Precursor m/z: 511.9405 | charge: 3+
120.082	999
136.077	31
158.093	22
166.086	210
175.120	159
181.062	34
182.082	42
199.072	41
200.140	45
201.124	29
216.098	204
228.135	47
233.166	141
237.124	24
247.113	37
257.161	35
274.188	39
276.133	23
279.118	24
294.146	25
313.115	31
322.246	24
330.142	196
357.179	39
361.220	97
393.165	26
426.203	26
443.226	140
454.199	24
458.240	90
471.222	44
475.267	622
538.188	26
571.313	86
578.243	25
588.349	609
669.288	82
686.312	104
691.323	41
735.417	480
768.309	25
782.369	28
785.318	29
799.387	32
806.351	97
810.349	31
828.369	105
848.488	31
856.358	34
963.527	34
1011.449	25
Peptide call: SQNLQDLFLNSVR
Match confidence: 99%
Modifications: none
Formula: C66H108N20O22
Intensity explained: 77%
Bonds covered: 11 of 12
Source protein: RNA-binding protein Hfq (hfq, P0C107)
Position in protein: 5-17
Explained peaks: {"Imm-F": 120.08, "y1-NH3": 158.09, "y1": 175.12, "b2-NH3": 199.07, "internal NL-CO": 200.14, "b2": 216.10, "internal NL": 228.14, "y2-NH3": 257.16, "y2": 274.19, "b3-NH3": 313.12, "b3": 330.14, "internal LQD": 357.18, "y3": 361.22, "b4-NH3": 426.20, "b4": 443.23, "y4-NH3": 458.24, "internal NLQD": 471.22, "y4": 475.27, "y5": 588.35, "b6-NH3": 669.29, "b6": 686.31, "y6": 735.42, "b7-NH3": 782.37, "y8": 963.53}

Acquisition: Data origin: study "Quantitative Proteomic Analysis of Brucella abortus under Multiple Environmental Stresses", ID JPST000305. This one is from Brucella abortus. Protein cleavage by trypsin. The instrument used was Q Exactive.